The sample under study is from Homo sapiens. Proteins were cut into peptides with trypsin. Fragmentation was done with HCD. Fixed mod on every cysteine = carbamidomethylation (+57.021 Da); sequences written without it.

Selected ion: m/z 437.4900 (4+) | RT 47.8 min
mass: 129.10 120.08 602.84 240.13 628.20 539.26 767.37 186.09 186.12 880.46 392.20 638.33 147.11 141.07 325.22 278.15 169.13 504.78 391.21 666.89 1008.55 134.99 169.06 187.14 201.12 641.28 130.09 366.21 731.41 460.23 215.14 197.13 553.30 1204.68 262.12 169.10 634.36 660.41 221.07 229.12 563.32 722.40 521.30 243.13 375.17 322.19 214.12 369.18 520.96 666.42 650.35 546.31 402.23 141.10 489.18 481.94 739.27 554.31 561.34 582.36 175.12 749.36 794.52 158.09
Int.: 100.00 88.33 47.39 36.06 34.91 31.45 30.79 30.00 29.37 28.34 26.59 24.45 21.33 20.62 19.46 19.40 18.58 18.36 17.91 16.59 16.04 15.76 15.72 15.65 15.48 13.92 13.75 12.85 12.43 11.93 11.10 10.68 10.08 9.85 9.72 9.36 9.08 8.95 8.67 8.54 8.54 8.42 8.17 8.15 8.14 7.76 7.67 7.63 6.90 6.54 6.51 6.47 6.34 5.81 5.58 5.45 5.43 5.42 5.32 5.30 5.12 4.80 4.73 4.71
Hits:
#1 ANVEKPVKLEVFNMK picked at isotope +1, 50%
#2 AN[Deamidated]VEKPVKLEVFNMK, 35%
The extra dalton could be deamidation or an isotope peak.
Source protein: Golgi reassembly-stacking protein 1 (GORASP1, Q9BQQ3); Location: 61-75
Annotation, taking the likeliest candidate:
129.10	y1-18
120.08	imm(F)
602.84	y10^2
539.26	y4
767.37	y6
186.09	b2
186.12	internal NV-28
880.46	y7
392.20	y3
638.33	y5
147.11	y1
325.22	internal KPV
278.15	y2
169.13	internal PV-28
504.78	y8^2
666.89	y11^2
1008.55	y8
169.06	b2-17
201.12	internal VE-28
130.09	y1-17
366.21	y12^4
731.41	y12^2
215.14	internal LE-28
197.13	internal PV
1204.68	y10
262.12	internal FN
229.12	internal VE
722.40	y12-18^2
243.13	internal LE
375.17	y3-17
214.12	internal NV
520.96	y13^3
666.42	internal PVKLEV
546.31	b10-17^2
402.23	y10^3
554.31	y9^2
749.36	y6-18
158.09	a2